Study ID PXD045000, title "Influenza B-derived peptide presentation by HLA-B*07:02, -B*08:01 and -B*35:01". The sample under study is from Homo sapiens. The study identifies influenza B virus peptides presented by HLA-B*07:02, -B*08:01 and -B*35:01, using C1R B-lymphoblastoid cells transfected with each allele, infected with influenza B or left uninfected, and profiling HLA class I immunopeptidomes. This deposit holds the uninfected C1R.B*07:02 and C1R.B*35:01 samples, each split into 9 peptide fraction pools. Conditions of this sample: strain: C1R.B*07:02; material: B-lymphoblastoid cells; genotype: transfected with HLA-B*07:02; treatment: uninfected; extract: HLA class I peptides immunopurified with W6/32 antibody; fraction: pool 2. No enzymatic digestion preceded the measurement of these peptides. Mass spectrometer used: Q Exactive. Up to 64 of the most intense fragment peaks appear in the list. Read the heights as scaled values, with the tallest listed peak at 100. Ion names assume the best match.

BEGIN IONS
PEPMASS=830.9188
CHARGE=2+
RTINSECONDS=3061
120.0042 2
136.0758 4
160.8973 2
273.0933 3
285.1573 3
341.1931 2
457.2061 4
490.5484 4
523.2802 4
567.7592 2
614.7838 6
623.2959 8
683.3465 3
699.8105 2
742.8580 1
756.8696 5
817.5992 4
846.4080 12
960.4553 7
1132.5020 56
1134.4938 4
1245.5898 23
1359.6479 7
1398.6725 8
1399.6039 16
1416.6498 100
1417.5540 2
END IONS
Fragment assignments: {"341.1931": "b3", "683.3465": "b7", "846.4080": "b8", "960.4553": "b9", "1132.5020": "b11", "1245.5898": "b12", "623.2959": "b12++", "1416.6498": "b14", "614.7838": "b12-NH3++", "285.1573": "int. LNG", "136.0758": "imm. Y"}
Plausible peptides:
- SPRPSSAYNGDLNGLL (99%)
Mods: none; Elemental formula: C71H113N21O25; Precursor error: +0.8 ppm; Explained intensity: 76%; Bonds covered: 7 of 15; Source protein: Enhancer of mRNA-decapping protein 4 (EDC4, Q6P2E9); Location: 33-48; Residues the ladder does not order: S1-R3, P4-A7, G10-D11, N13-G14